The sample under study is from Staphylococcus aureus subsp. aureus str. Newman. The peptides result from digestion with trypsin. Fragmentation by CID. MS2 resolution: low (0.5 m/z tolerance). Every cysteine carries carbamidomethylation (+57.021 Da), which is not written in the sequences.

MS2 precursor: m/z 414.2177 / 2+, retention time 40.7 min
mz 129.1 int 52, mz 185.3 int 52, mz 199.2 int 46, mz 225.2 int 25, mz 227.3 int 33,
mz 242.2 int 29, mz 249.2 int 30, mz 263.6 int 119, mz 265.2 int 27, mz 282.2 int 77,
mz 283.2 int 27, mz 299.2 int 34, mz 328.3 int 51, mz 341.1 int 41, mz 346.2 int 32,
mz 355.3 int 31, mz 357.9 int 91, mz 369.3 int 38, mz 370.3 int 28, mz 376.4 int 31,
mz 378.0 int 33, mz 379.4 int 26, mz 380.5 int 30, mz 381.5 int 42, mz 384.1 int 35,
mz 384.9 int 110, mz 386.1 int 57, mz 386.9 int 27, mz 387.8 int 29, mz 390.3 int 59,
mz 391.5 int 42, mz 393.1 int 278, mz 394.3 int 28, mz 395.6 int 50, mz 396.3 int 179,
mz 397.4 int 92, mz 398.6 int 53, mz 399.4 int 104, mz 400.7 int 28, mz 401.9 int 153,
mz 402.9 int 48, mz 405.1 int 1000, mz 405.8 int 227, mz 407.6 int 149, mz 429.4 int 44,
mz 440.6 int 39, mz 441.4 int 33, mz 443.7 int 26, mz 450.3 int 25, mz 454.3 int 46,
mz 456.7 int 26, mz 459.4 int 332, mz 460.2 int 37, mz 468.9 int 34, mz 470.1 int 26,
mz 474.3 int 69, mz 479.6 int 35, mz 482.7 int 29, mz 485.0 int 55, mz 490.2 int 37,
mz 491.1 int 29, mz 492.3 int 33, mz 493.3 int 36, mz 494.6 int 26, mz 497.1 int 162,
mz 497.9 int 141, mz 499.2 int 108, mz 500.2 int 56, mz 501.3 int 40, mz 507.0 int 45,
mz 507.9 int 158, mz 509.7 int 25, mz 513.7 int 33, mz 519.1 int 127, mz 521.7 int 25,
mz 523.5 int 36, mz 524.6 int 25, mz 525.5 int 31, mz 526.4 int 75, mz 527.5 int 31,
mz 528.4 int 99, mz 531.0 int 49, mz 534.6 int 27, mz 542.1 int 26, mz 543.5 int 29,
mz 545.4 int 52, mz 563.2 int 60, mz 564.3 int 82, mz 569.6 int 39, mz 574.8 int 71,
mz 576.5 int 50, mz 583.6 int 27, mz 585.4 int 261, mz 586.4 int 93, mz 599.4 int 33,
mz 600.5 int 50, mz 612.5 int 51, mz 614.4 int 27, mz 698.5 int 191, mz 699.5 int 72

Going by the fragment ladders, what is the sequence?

Precursor (2+) at m/z 414.2177: neutral mass 826.421 Da.

y series from the C-terminal end, starting value H2O + H+ (19.018):
y ion 185.3: +166.3 = a gap of unknown composition
y ion 282.2: +96.9 = P
y ion 429.4: +147.2 = F
y ion 526.4: +97.0 = P
y ion 698.5: +172.1 = possibly A + T, or D + G (order not shown)
Going from the last y ion to the whole peptide (MH+): 128.9 = E

Result: E(172.1 Da)PFP(166.3 Da), incomplete where a mass is shown.

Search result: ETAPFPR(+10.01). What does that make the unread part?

TA weighs 172.085, for the gap of 172.1.
R(+10.01) weighs 166.109, for the gap of 166.3.
The peptide's calculated mass is 826.421 Da.

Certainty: 99%
Marked peaks: 185.3: y1; 282.2: y2; 429.4: y3; 526.4: y4; 698.5: y6; 399.4: b4; 528.4: b5-18; 405.1: prec-18^2+; 527.5: y4 isotope; 699.5: y6 isotope